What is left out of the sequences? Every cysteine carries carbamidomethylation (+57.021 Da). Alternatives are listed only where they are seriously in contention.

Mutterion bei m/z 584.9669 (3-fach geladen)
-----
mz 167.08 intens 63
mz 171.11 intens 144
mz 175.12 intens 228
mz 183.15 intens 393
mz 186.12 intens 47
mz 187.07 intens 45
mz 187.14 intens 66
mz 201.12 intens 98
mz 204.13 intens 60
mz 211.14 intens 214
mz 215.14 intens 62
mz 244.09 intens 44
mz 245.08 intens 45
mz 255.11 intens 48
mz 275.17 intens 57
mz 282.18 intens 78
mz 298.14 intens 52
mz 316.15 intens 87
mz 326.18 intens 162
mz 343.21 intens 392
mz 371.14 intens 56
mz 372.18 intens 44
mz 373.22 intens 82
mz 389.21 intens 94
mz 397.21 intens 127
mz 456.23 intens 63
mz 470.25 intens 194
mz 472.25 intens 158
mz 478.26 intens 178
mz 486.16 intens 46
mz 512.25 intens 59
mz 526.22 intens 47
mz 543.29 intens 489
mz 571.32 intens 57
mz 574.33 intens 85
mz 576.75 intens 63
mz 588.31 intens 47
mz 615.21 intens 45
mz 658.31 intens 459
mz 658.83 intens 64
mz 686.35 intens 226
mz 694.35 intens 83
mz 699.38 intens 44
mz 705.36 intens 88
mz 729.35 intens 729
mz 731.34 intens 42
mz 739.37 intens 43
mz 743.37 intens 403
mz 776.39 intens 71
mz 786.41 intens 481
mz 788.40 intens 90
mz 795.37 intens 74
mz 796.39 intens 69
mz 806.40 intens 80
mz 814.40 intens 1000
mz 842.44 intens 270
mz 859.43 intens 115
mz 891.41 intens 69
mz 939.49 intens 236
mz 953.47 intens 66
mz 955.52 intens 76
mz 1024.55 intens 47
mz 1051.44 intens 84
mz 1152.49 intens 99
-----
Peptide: DRVTVDGAPLADAEPAR (0.99)
Theoretical neutral mass: 1751.8802 Da
Share of listed intensity explained: 64%
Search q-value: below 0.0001
Organism: Ruegeria pomeroyi
Stretches of unproven order: D1-T4, A13-E14, P15-R17
Annotation:
int VT: 201.12
int PL: 211.14
b2-NH3: 255.11
int APL: 282.18
y3-NH3: 326.18
y3: 343.21
b7++: 372.18
int PLAD: 397.21
b9++: 456.23
y9++: 470.25
b4: 472.25
y5: 543.29
b5: 571.32
y6: 658.31
b6: 686.35
y7: 729.35
b7: 743.37
a8: 786.41
b8-H2O: 796.39
b8: 814.40
y8: 842.44
y9: 939.49
b10: 1024.55
Probably co-isolated: AVLSDITCDSDGKVDR, 3+, precursor 584.28. Ions: y3 389.21, y5 574.33, y7 776.39, y8 891.41, y9 1051.44, y10 1152.49

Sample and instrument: The study's record names Alteromonas macleodii and Ruegeria pomeroyi DSS-3. Sample details: strain: DSS-3; material: cells; medium: acetate. Peptides were produced with trypsin as the protease. MS instrument: Orbitrap Fusion.